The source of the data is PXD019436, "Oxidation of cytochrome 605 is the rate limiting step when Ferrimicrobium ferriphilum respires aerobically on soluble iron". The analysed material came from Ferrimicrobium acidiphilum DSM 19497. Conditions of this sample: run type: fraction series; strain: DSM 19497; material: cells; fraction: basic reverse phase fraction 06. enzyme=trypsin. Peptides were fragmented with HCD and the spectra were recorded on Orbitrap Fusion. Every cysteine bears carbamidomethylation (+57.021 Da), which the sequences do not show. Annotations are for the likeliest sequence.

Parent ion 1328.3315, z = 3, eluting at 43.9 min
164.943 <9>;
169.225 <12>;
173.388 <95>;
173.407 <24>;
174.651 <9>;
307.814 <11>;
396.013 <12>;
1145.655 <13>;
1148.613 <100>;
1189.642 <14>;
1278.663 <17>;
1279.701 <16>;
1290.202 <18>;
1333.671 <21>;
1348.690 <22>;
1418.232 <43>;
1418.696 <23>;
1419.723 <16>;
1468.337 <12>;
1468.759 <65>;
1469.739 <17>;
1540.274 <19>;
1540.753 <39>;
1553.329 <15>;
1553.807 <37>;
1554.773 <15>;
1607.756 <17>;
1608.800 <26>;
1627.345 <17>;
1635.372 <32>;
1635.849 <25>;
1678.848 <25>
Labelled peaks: 1148.613 is y11, 1348.690 is y13, 1419.723 is y14, 1418.232 is y29^2, 1468.759 is y30^2, 1553.807 is y32^2, 1678.848 is y34^2
Call: FAGSTYSYGITGLSGAHPLN[Deamidated]APIVGMAAEPGGTGYWLVAK [0.40]